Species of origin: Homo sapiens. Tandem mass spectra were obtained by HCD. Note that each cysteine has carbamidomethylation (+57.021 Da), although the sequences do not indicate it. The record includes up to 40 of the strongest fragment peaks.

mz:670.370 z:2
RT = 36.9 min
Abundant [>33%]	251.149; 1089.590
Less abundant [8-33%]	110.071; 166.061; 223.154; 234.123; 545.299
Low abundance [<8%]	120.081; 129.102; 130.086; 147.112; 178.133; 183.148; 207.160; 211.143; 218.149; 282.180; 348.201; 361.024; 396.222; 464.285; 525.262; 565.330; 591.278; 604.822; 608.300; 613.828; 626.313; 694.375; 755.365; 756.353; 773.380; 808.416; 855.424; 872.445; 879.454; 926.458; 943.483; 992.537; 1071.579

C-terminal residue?
Lysine, K.

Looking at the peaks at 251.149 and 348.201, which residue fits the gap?
The distance between the peaks is 97.052, which fits the residue mass of proline (P), 97.053.

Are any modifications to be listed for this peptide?
No, nothing to report.

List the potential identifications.
LHPLANETFVAK, near certain

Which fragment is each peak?
110.071 H immonium, 120.081 F immonium, 129.102 y1-H2O, 130.086 y1-NH3, 147.112 y1, 183.148 internal PL-CO, 211.143 internal PL, 218.149 y2, 223.154 a2, 251.149 b2, 282.180 internal PLA, 348.201 b3, 396.222 internal PLAN, 464.285 y4, 525.262 internal PLANE, 545.299 y10 2+, 565.330 y5, 604.822 y11-H2O 2+, 613.828 y11 2+, 626.313 internal PLANET, 694.375 y6, 808.416 y7, 879.454 y8, 992.537 y9, 1071.579 y10-H2O, 1089.590 y10